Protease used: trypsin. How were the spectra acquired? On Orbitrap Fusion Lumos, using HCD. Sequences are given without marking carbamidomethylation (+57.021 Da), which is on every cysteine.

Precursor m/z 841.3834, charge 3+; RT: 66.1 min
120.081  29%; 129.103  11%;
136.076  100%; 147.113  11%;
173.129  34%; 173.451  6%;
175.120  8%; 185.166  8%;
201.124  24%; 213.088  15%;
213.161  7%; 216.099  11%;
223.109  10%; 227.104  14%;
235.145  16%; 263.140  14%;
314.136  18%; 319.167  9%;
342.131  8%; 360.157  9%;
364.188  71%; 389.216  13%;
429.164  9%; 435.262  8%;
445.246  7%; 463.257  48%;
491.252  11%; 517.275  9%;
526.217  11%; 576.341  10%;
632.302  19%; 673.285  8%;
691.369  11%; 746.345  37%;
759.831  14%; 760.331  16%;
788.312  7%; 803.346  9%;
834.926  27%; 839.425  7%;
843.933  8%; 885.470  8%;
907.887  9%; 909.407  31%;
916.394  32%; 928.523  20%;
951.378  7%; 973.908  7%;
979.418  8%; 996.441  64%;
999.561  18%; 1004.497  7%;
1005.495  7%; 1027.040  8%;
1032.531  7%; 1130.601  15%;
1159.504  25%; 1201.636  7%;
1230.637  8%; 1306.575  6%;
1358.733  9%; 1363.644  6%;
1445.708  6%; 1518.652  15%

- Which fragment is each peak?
  120.081 (immonium F), 129.103 (y1-H2O), 136.076 (immonium Y), 147.113 (y1), 173.129 (a2), 185.166 (VI-CO internal), 201.124 (b2), 213.088 (DP internal), 213.161 (VI internal), 227.104 (PE internal), 235.145 (YV-CO internal), 263.140 (YV internal), 314.136 (PES internal), 342.131 (DPE internal), 360.157 (PDF internal), 364.188 (b3), 389.216 (y3), 429.164 (DPES internal), 435.262 (a4), 445.246 (b4-H2O), 463.257 (b4), 491.252 (YVID internal), 517.275 (y4), 526.217 (PESPD internal), 576.341 (b5), 632.302 (y5), 673.285 (PESPDF internal), 691.369 (b6), 746.345 (y6), 759.831 (y12 2+), 760.331 (y12 2+ 13C), 803.346 (y13 2+), 907.887 (y15-NH3 2+), 909.407 (y7), 916.394 (y15 2+), 973.908 (y16 2+), 979.418 (y8-NH3), 996.441 (y8), 1004.497 (b9), 1005.495 (b9 13C), 1159.504 (y9), 1306.575 (y10), 1363.644 (b12), 1518.652 (y12)

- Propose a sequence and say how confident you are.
  SLYVIDPESPDFYSYNDQNQK (99%)

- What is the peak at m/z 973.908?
  Peak at m/z 973.908, assigned y16 2+: the last 16 residues (DPESPDFYSYNDQNQK), charge 2+.

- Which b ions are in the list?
  b2, b3, b4, b5, b6, b9 and b12.